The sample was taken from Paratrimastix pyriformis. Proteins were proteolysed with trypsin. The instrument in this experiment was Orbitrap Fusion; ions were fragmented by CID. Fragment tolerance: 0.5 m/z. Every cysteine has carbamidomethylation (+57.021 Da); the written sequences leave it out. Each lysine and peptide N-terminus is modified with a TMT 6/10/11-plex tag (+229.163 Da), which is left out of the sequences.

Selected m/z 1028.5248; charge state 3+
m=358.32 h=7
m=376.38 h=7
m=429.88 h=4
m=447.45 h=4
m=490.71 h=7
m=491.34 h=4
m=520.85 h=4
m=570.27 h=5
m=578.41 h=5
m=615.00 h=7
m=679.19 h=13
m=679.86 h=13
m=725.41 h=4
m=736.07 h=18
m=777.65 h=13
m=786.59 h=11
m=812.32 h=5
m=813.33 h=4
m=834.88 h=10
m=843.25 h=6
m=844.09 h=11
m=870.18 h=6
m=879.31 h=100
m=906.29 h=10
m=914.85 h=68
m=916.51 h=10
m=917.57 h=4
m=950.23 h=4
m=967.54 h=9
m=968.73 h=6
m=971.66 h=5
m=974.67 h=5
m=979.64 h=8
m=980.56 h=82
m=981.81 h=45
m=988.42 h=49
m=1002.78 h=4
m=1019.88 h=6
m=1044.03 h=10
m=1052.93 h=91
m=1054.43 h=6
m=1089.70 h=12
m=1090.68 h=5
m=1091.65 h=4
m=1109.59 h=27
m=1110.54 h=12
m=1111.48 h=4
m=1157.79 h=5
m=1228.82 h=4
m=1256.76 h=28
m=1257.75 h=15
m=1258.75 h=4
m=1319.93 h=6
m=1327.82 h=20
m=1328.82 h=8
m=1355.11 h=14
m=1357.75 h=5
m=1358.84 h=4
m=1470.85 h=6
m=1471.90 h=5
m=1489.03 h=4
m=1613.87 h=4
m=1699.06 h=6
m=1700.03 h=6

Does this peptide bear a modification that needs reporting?
Yes, this peptide has oxidation on M21.

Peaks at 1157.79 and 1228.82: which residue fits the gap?
Observed difference: 71.03. Matching residue: alanine (A). Residue mass: 71.04.

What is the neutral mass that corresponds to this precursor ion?
3082.553 Da = 3 × (m/z − 1.00728).

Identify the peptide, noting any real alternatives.
AYHEQLSVAEITNAAFEPASM[Oxidation]MAK, good, 90% or AYHEQLSVAEITNAAFEPASMM[Oxidation]AK, speculative, 10%
Localization is not certain.

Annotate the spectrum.
- y1-H2O, 358.32
- y1, 376.38
- b5^2, 429.88
- y2, 447.45
- y3, 578.41
- b9^2, 615.00
- b10^2, 679.19
- y4, 725.41
- b11^2, 736.07
- b12-H2O^2, 777.65
- b12^2, 786.59
- y5, 812.32
- b13-H2O^2 or b13-NH3^2, 834.88
- b14-H2O^2, 870.18
- b14^2, 879.31
- b15^2, 914.85
- b6, 971.66
- y7, 980.56
- b16^2, 988.42
- b17^2, 1052.93
- y8, 1109.59
- y8 iso1, 1110.54
- b8, 1157.79
- b9, 1228.82
- y9, 1256.76
- y9 iso1, 1257.75
- y10, 1327.82
- y10 iso1, 1328.82
- b23^2, 1355.11
- b10, 1357.75
- b10 iso1, 1358.84
- b11, 1470.85
- b11 iso1, 1471.90
- y13, 1613.87